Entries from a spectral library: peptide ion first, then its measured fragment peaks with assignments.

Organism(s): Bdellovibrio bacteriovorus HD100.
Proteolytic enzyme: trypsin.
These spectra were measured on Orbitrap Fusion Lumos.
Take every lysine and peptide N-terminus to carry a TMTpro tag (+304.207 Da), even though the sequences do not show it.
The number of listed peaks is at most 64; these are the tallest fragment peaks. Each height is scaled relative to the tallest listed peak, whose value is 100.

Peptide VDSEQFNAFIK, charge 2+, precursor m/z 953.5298
226.822 100
230.170 16
283.942 4
290.945 6
305.213 9 intact tag
336.452 6
349.864 5
376.287 10 a1
404.282 13 b1
420.240 8
441.161 6
451.319 42 y1
452.329 5
459.169 8
461.789 5
473.830 5
519.308 23 b2
542.658 6
548.132 5
564.404 18 y2
638.352 7
711.473 20 y3
735.385 14 b4
745.361 8
782.510 13 y4
796.430 8
824.418 7
863.443 16 b5
896.553 10 y5
945.018 9 precursor-NH3²⁺
1010.514 15 b6
1124.557 17 b7
1167.588 7 a8
1171.684 6 y7
1195.588 20 b8
1342.662 24 b9
1387.751 8 y9
1446.742 6
1455.736 12 b10
1733.921 8
1744.907 8
1748.956 11
1750.935 31
Reliability: 0.99

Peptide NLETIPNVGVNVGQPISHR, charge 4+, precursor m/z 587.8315
175.119 20 y1
200.311 5
201.564 5
212.102 54 PN internal
214.118 9 NV internal
226.809 9
226.825 78
271.139 11 NVG internal
305.176 14 y5²⁺
305.214 15 intact tag
311.171 21 PNV internal
351.165 8
368.192 21 PNVG internal
372.713 14
381.719 15
388.289 15
399.209 29 y3
415.258 9
419.256 48 b1
425.239 8
439.265 12
450.235 7
451.319 37
467.260 12 PNVGV internal
475.319 10
478.276 8
504.347 8 a2
512.291 10 y4
531.337 7
532.340 50 b2
564.275 10
581.302 20 PNVGVN internal
592.322 14 y5-NH3
609.345 100 y5
617.424 6
633.386 10 a3
639.401 8
660.380 5
661.383 51 b3
680.367 7
688.468 8
718.405 13
720.376 9 y6-NH3
737.398 45 y6
744.419 66 b4-H2O
762.430 86 b4
794.423 69 y7
803.493 7
818.494 6
857.502 9 b5-H2O
875.512 15 b5
893.493 18 y8
990.506 6 y9-NH3
1007.535 47 y9
1106.599 8 y10
1163.625 41 y11
1200.068 5
1262.704 13
1385.933 5
1774.104 5
1888.107 5
Reliability: 0.99